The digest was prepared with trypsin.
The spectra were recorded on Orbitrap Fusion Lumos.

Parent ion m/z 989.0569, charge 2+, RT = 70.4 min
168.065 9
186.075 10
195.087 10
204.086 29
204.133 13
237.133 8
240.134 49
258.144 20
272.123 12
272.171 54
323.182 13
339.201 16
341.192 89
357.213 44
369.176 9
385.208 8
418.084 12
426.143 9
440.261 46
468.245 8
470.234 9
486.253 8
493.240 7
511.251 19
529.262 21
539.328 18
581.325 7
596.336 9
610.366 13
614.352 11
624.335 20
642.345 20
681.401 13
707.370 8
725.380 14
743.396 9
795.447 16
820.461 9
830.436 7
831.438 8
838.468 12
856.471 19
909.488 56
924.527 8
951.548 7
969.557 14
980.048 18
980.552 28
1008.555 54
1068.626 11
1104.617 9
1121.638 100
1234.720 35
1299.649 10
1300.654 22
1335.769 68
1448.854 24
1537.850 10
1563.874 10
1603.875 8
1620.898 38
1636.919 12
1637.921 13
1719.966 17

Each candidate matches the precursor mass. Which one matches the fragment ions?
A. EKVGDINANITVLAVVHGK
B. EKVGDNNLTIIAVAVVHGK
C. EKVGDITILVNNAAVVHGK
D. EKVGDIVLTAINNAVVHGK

C: EKVGDITILVNNAAVVHGK.

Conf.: 99%
Annotation:
- int HG, 195.087
- y_2, 204.133
- int VH, 237.133
- b_2-H2O, 240.134
- b_2, 258.144
- int VGD, 272.123
- y_3-H2O, 323.182
- b_3-H2O, 339.201
- y_3, 341.192
- b_3, 357.213
- int VGDI, 385.208
- y_4, 440.261
- b_5-H2O, 511.251
- b_5, 529.262
- y_5, 539.328
- y_6, 610.366
- a_6, 614.352
- b_6-H2O, 624.335
- b_6, 642.345
- y_7, 681.401
- b_7-H2O, 725.380
- b_7, 743.396
- y_8, 795.447
- b_8-H2O, 838.468
- b_8, 856.471
- y_9, 909.488
- y_18^2, 924.527
- b_9-H2O, 951.548
- b_9, 969.557
- p-H2O^2, 980.048
- p-NH3^2, 980.552
- y_10, 1008.555
- b_10, 1068.626
- y_11-NH3, 1104.617
- y_11, 1121.638
- y_12, 1234.720
- y_13, 1335.769
- y_14, 1448.854
- b_15, 1537.850
- y_15, 1563.874
- y_16-NH3, 1603.875
- y_16, 1620.898
- b_16, 1636.919
- b_16+i, 1637.921
- y_17, 1719.966